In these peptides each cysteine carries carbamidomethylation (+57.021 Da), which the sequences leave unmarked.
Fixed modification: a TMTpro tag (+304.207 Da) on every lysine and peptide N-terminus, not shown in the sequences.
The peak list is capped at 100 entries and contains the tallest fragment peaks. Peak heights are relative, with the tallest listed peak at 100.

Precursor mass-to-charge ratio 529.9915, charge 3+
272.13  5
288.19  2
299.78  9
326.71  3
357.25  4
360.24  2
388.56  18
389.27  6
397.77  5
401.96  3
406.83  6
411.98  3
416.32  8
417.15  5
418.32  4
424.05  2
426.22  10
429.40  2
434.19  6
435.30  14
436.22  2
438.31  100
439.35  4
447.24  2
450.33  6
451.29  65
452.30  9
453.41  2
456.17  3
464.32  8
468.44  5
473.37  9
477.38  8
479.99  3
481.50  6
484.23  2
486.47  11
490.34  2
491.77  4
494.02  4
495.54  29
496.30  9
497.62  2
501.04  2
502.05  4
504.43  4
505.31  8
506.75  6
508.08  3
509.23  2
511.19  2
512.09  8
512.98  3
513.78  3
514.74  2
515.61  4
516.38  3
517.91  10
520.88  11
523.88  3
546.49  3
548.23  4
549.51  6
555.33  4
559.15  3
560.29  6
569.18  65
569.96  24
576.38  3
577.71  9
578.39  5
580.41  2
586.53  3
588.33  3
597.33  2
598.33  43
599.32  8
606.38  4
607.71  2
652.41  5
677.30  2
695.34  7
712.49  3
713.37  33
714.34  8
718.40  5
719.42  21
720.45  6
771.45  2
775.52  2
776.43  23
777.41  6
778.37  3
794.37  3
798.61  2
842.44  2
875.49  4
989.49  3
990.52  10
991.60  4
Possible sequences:
  ISTIGVDFK	very strong, 99%
PTMs: only the fixed ones
Elemental formula: C61[13C]14H124N12[15N]4O20
Precursor error: -0.1 ppm
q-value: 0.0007
Neutral mass: 1586.953 Da
Order not shown by the fragments: I1-S2
Fragment assignments: y1 (451.29), y2 (598.33), y2++ (299.78), y3 (713.37), y5++ (435.30), y6++ (491.77), b2 (505.31), b3 (606.38), b4 (719.42), b5 (776.43), b5++ (388.56), b6 (875.49), b6++ (438.31), b7 (990.52), b8++ (569.18), y3-H2O (695.34), y5-H2O++ (426.22), b3-H2O (588.33), a2 (477.38), a3 (578.39), y1 isotope (452.30), y2 isotope (599.32), y3 isotope (714.34), b4 isotope (720.45), b5 isotope (777.41), b7 isotope (991.60)

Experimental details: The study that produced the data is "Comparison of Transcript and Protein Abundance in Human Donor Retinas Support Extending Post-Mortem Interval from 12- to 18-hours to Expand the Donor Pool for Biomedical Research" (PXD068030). Sample species: Homo sapiens. Sample conditions: material: retina (macular punch inferior to fovea); mixed in multiplex: post-mortem interval 12 h and 18 h, 7 donors; fraction: high pH fraction 31% acetonitrile. Digestion enzyme: trypsin. Which instrument and fragmentation? Orbitrap Eclipse and CID. Fragment tolerance: 0.5 m/z.